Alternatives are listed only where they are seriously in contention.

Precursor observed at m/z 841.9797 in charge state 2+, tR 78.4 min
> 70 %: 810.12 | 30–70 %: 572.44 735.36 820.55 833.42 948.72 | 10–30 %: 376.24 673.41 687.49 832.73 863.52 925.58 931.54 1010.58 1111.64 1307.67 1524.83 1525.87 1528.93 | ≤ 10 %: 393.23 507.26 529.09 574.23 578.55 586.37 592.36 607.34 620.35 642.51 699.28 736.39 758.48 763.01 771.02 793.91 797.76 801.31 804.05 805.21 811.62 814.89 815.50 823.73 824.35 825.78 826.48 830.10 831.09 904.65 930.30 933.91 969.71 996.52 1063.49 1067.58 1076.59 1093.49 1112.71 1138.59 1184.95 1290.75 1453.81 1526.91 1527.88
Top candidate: [TMT6plex]-YNLDQFTPVK[TMT6plex]
Confidence: almost certain
Modified residues: a TMT 6/10/11-plex tag on the N-terminus and a TMT 6/10/11-plex tag on K10
Calculated mass: 1681.9445 Da
Error: +0.2 ppm
Explained intensity: 49%
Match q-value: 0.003
Organism: Homo sapiens
Neutral mass: 1681.945 Da
Ion assignments:
376.24 y1 +K[TMT6plex]
572.44 y3 +PV
673.41 y4 +T
820.55 y5 +F
948.72 y6 +Q
1063.49 y7 +D
1290.75 y9 +NL
393.23 b1 +[TMT6plex]-Y
507.26 b2 +N
620.35 b3 +L
735.36 b4 +D
863.52 b5 +Q
1010.58 b6 +F
1111.64 b7 +T
1307.67 b9 +PV
931.54 y6-NH3
1093.49 b7-H2O
592.36 a3
833.42 p-H2O^2
736.39 b4 iso1
1112.71 b7 iso1

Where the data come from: Derived from Homo sapiens. Sample details: material: bronchoalveolar lavage fluid supernatant; mixed groups: active TB pretreatment and end of treatment in one TMT set; extract: albumin and IgG depleted, C18 StageTip fractionated peptides; fraction: fraction 7. Digestion enzyme: trypsin. Fragmentation by CID; spectra measured on Orbitrap Fusion Lumos. MS2 resolution: low (0.5 m/z tolerance).